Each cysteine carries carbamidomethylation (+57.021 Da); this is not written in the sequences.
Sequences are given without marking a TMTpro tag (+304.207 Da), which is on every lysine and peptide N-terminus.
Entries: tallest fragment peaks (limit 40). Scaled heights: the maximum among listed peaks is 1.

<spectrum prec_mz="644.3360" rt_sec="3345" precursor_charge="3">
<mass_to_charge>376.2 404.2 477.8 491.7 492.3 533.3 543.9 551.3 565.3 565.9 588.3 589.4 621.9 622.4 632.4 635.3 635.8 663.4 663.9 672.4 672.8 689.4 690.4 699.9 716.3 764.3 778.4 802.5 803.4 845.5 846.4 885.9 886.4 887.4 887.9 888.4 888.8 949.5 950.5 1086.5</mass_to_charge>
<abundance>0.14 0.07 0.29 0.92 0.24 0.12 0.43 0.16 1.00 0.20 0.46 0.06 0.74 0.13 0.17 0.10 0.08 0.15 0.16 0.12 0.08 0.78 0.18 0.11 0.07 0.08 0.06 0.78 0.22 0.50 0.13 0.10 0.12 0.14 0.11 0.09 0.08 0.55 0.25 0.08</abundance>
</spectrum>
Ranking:
1. APDQEHFLGVEQTR (almost certain)
Elemental formula: C78[13C]7H132N22[15N]2O27
Error: -0.4 ppm
Share of listed intensity explained: 79%
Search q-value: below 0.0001
Order not fixed by the main ion series: P2-D3, Q12-R14
Annotated peaks: b1 at 376.2 | y3 at 404.2 | b6²⁺ at 491.7 | y4 at 533.3 | y9²⁺ at 543.9 | b7²⁺ at 565.3 | b3 at 588.3 | b3+i at 589.4 | b8²⁺ at 621.9 | y5 at 632.4 | y11-H2O²⁺ at 663.4 | y11²⁺ at 672.8 | y6 at 689.4 | y6+i at 690.4 | b10²⁺ at 699.9 | b4 at 716.3 | b11²⁺ at 764.3 | y13²⁺ at 778.4 | y7 at 802.5 | y7+i at 803.4 | b5 at 845.5 | b5+i at 846.4 | y8 at 949.5 | y8+i at 950.5 | y9 at 1086.5

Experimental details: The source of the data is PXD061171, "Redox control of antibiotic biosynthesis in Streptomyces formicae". Sample organism: Streptomyces formicae. Experimental condition: material: whole-cell biomass; medium: SFM agar; time: 5 days growth. Protease: trypsin. Fragmentation was carried out by CID, with Orbitrap Eclipse as the instrument. Fragment masses are of low resolution, good to about 0.5 m/z.